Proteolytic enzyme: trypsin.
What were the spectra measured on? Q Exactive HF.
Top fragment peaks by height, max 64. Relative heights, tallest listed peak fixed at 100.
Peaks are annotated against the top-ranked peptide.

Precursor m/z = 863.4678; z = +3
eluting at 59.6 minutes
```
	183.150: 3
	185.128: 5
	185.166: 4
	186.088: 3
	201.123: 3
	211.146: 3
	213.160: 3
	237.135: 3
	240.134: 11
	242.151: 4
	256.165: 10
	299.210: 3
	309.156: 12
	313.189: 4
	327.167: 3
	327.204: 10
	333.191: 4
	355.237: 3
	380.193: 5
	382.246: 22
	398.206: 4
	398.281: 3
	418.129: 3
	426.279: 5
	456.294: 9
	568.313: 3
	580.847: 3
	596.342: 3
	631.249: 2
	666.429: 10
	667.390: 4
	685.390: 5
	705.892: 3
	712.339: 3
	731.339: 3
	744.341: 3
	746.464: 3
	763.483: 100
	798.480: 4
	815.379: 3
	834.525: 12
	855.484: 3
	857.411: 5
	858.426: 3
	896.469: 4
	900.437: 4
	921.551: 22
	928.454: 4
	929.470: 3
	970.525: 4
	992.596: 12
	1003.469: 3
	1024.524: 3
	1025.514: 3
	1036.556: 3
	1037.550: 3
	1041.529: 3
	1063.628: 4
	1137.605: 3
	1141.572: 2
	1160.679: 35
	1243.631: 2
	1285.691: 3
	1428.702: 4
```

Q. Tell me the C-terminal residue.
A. Arginine (R).

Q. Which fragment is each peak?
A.
m/z 183.15: int(PL-CO)
m/z 185.13: b2
m/z 186.09: int(GQ)
m/z 211.15: int(PL)
m/z 240.13: int(PAA)
m/z 242.15: int(AAV)
m/z 256.17: b3
m/z 299.21: a4
m/z 327.17: int(PAAS)
m/z 327.20: b4
m/z 355.24: int(LAAV)
m/z 382.25: y7++
m/z 398.21: int(PAASA)
m/z 426.28: b5
m/z 456.29: y4
m/z 580.85: y12++
m/z 596.34: b7-H2O
m/z 666.43: y6
m/z 667.39: b8-H2O
m/z 685.39: b8
m/z 746.46: y7-NH3
m/z 763.48: y7
m/z 798.48: b9
m/z 834.53: y8
m/z 855.48: b10
m/z 921.55: y9
m/z 970.53: b11
m/z 992.60: y10
m/z 1063.63: y11
m/z 1160.68: y12
m/z 1243.63: b13
m/z 1428.70: b15

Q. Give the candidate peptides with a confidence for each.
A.
  ALAAVSTALGDWSGQPAASAPPLPALR (0.99)

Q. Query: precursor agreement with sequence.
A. Calculated m/z 863.4659 implies an error of +2.2 ppm.

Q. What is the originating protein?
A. Uncharacterized protein (FRAAL6041, Q0RD09), residues 208 to 234.

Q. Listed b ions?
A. b2, b3, b4, b5, b8, b9, b10, b11, b13 and b15.